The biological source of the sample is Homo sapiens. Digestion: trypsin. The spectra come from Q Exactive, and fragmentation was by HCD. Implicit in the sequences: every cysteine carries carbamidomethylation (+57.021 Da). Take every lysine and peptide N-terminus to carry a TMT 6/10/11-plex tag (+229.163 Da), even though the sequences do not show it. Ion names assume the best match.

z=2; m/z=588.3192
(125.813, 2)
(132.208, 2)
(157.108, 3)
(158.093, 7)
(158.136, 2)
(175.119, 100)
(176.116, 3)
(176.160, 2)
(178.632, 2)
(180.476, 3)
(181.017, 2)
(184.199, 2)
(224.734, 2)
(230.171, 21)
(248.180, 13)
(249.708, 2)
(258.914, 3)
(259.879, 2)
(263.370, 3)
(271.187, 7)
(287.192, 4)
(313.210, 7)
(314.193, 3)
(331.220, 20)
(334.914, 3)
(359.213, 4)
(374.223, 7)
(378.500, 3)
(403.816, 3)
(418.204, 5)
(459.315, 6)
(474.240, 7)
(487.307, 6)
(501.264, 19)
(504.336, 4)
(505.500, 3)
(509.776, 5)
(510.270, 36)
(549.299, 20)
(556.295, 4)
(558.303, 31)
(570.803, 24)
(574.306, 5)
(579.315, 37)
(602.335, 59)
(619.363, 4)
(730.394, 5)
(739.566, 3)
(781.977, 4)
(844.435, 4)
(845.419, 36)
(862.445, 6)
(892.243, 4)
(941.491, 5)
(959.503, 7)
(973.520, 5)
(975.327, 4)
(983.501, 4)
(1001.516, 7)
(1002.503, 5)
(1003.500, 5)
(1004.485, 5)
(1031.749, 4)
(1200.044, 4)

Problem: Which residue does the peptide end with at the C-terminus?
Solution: The residue is arginine (R).

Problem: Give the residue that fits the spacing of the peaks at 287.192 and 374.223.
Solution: The gap is 87.031, which matches serine (S), residue mass 87.032.

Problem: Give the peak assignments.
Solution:
y1: 175.119
y2: 331.220
y4: 574.306
b1: 287.192
b2: 374.223
b3: 487.307
b4: 602.335
b5: 730.394
b6: 845.419
b7: 1001.516
b7^2: 501.264
y1-H2O: 157.108
y1-NH3: 158.093
y2-H2O: 313.210
y2-NH3: 314.193
y4-H2O: 556.295
a3: 459.315
a7: 973.520
precursor-H2O^2: 579.315
intact tag: 230.171

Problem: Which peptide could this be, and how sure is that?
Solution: GSLDQDRR
Conf.: 0.99
Could also be: none

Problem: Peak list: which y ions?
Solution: y1, y2 and y4.

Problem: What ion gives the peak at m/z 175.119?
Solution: Ion: y1. m/z: 175.119. Corresponds to the last residue (R), charge 1+.

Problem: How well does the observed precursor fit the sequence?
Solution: The calculated m/z equals 588.3201; accordingly, the error equals -1.6 ppm.